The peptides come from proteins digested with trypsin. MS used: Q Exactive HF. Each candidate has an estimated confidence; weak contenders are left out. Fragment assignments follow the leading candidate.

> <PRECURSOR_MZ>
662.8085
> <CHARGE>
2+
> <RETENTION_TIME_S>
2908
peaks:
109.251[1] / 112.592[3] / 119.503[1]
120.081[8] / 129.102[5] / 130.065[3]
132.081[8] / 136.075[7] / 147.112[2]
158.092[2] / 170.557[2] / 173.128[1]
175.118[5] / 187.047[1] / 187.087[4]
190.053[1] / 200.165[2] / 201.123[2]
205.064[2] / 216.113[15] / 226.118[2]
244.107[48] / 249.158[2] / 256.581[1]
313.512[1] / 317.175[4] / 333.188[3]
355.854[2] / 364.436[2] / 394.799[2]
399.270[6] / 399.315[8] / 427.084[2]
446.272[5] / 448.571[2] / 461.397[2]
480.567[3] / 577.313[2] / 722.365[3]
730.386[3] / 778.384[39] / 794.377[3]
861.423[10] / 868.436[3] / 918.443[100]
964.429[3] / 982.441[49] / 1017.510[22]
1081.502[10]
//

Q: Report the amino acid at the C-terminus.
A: The residue is arginine (R).

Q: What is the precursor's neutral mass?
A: Multiplying (m/z − 1.00728) by 2 gives a neutral mass of 1323.602 Da.

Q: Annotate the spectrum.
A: y(1)-NH3 = 158.092, y(1) = 175.118, int GM(+15.99) = 205.064, a(2) = 216.113, b(2) = 244.107, y(3) = 333.188, y(4) = 446.272, y(5) = 577.313, y(8) = 778.384, y(9)-CH4SO = 861.423, y(10)-CH4SO = 918.443, y(10)-H2O = 964.429, y(10) = 982.441, y(11)-CH4SO = 1017.510, y(11) = 1081.502

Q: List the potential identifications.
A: GWVGM(+15.99)GGSMLGTR 99%

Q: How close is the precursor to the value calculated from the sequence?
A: Theoretical m/z 662.8105; mass error -3.0 ppm.

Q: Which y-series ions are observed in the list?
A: y1, y3, y4, y5, y8, y10 and y11.

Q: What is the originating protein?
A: ATP-dependent 6-phosphofructokinase (PFK, Q27778), residues 466 to 478 (shared; other genes: 2).

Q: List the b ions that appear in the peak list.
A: b2.